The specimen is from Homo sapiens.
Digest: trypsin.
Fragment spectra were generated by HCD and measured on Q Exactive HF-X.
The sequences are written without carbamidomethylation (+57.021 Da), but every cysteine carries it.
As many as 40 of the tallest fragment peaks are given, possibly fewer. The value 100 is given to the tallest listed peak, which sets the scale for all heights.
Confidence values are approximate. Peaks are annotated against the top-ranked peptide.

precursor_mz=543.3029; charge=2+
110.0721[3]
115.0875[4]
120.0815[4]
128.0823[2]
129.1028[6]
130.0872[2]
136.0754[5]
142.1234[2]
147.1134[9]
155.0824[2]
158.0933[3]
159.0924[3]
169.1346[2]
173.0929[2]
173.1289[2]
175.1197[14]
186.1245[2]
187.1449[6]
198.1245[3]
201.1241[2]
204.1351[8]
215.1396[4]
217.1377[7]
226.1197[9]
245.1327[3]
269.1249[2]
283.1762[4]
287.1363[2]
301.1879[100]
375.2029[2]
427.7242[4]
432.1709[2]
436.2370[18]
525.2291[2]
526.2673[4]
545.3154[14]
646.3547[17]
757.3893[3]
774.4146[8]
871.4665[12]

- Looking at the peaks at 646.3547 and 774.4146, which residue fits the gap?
  Measured gap 128.0599 versus residue mass 128.0586: a match to glutamine (Q).

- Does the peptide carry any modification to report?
  No, none to report.

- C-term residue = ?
  Arginine (R)

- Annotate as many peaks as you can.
  436.2370 is y8++, 646.3547 is y6, 175.1197 is y1, 871.4665 is y8, 774.4146 is y7, 187.1449 is a2, 215.1396 is b2, 427.7242 is y8-NH3++, 757.3893 is y7-NH3, 158.0933 is y1-NH3, 287.1363 is y2-NH3, 375.2029 is y3

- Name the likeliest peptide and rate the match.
  LTPQGTLAER - almost certain, 99%

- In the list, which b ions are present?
  b2.

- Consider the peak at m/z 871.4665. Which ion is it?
  m/z 871.4665, ion y8, the last 8 residues (PQGTLAER), charge 1+.